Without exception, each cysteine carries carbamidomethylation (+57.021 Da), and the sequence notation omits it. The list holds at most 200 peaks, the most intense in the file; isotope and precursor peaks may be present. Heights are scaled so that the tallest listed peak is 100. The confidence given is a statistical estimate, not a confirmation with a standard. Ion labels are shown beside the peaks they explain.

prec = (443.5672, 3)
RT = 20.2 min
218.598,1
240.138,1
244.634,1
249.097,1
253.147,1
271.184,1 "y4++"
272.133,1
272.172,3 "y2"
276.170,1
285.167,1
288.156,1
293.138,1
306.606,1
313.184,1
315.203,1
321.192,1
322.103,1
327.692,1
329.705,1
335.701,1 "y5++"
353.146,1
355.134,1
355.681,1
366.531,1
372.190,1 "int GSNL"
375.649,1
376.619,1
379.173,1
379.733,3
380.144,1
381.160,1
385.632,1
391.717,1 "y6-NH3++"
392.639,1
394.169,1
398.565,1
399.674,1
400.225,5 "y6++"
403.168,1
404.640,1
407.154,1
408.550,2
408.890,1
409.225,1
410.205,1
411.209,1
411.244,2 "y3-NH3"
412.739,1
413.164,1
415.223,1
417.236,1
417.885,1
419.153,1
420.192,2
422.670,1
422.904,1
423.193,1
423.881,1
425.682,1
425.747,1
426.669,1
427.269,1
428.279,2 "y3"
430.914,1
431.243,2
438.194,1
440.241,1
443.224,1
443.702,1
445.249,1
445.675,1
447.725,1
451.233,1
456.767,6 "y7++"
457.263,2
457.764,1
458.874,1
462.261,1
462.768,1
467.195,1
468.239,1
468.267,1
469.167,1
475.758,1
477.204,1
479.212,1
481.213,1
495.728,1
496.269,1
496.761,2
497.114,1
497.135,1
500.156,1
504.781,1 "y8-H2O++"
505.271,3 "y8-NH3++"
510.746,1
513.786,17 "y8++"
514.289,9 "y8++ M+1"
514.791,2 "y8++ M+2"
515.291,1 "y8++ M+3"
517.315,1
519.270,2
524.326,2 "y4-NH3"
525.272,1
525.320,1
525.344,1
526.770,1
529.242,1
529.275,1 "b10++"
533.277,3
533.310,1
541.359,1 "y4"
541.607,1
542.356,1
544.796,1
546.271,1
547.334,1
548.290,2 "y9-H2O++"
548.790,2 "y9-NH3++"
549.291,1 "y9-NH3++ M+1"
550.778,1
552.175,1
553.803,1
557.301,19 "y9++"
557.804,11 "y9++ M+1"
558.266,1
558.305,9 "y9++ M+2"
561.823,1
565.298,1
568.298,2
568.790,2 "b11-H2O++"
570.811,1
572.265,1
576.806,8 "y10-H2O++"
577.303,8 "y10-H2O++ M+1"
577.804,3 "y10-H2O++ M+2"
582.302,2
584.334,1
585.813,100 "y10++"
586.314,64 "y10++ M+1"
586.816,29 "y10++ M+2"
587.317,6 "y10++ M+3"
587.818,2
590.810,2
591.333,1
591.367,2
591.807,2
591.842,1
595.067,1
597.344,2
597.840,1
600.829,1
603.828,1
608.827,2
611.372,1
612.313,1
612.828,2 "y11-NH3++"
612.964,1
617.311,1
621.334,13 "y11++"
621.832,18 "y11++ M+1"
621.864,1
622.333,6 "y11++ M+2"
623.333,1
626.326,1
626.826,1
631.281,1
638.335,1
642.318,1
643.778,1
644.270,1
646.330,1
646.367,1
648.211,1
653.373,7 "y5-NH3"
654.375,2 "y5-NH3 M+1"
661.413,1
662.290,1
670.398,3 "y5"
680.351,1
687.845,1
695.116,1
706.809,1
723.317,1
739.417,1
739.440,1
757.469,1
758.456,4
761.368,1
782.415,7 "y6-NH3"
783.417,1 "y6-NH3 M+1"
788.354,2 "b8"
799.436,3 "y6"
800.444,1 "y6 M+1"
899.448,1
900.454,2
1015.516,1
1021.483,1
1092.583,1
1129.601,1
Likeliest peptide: SAGSNLEELRPR
Conf.: 0.99
PTMs: none | Molecular formula: C54H93N19O20 | Backbone bonds with an ion: 10 of 11 | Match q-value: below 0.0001 | Measured neutral mass: 1327.680 Da

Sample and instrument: The sample under study is from Flavobacterium sp. F52. Recorded for this sample: material: whole cells; medium: minimal A medium with glucose. The proteins were cleaved with trypsin. Which instrument? Orbitrap Fusion.